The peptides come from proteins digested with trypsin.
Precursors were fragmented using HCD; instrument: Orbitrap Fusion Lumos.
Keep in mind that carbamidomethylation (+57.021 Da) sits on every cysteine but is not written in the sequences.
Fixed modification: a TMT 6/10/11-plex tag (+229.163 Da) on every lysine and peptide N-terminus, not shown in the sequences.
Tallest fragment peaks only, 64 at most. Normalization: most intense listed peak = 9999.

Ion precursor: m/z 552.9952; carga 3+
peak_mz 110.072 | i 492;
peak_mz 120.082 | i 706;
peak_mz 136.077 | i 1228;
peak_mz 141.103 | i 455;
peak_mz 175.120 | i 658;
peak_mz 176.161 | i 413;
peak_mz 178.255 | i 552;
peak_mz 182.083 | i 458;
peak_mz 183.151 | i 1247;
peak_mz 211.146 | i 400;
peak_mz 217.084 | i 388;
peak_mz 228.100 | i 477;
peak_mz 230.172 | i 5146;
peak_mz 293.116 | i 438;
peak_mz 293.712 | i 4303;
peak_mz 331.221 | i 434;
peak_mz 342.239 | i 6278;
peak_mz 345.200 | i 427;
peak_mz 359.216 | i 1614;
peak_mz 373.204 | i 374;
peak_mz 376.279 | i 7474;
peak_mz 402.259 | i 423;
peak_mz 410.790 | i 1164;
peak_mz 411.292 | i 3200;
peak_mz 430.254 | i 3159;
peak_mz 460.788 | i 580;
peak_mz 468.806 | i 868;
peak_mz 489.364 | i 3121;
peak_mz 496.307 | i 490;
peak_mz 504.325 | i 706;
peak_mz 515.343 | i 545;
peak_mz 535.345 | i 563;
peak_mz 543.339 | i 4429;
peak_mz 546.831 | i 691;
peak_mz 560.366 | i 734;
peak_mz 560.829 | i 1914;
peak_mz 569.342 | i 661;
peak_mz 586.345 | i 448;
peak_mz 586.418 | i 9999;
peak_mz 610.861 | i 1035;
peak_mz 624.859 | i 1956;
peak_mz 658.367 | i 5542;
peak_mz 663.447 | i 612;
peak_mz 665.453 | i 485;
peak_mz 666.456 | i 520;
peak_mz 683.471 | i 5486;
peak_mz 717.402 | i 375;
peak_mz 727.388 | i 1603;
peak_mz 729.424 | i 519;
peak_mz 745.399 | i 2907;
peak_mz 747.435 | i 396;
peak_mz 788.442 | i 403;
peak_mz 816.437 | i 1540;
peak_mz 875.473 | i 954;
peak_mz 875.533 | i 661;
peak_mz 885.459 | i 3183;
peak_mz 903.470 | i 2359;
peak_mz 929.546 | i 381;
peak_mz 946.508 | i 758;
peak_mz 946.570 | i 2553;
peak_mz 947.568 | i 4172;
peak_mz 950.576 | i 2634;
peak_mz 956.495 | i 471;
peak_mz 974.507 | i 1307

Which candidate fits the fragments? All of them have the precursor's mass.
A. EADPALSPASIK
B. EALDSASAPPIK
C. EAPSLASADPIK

EALDSASAPPIK, candidate B. Matched b and y ions per candidate: 4 for A, 14 for B and 6 for C.

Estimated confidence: 99%
Assignments: [(183.151, "int. PI-CO"), (211.146, "int. PI"), (230.172, "tag ion"), (293.712, "y3^2+"), (331.221, "a1"), (342.239, "y4^2+"), (359.216, "b1"), (376.279, "y1"), (402.259, "a2"), (430.254, "b2"), (489.364, "y2"), (515.343, "a3"), (543.339, "b3"), (586.418, "y3"), (658.367, "b4"), (683.471, "y4"), (717.402, "a5"), (727.388, "b5-H2O"), (745.399, "b5"), (788.442, "a6"), (816.437, "b6"), (875.473, "a7"), (885.459, "b7-H2O"), (903.470, "b7"), (946.508, "a8"), (956.495, "b8-H2O"), (974.507, "b8")]